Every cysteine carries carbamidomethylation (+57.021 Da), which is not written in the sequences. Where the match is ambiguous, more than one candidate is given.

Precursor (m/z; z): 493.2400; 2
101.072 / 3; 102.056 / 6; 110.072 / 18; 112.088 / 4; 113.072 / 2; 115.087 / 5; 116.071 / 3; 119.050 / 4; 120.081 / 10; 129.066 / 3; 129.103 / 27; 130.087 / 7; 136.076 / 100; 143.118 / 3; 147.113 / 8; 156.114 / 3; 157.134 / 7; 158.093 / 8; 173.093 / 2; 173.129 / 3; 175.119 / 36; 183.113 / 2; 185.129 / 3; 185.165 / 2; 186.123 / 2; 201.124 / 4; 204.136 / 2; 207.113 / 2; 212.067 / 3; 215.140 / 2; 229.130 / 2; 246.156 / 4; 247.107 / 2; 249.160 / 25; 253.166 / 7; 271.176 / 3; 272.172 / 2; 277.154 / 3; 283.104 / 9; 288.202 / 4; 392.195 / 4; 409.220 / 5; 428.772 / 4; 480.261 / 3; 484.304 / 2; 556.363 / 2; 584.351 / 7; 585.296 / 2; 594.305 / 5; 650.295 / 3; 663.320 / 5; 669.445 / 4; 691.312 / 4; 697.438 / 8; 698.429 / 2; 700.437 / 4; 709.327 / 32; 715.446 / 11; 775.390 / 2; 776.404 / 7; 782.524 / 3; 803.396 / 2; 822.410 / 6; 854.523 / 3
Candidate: YLN[Deamidated]NAYAR
How sure: 95%
Monoisotopic mass: 984.4665 Da
Taxon: Homo sapiens
Neutral mass: 984.465 Da
Order not fixed by the main ion series: none
Matched peaks: immonium Y 136.08, y(1) 175.12, y(6) 709.33, a(2) 249.16, y(1)-NH3 158.09, y(7) 822.41, y(5) 594.31, y(3) 409.22, immonium R-NH3 112.09, y(2) 246.16, y(3)-NH3 392.20, y(4) 480.26, b(2) 277.15, y(2)-NH3 229.13

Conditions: Sample organism: Homo sapiens. The protein sample was treated with trypsin for digestion. Peptide fragmentation: HCD.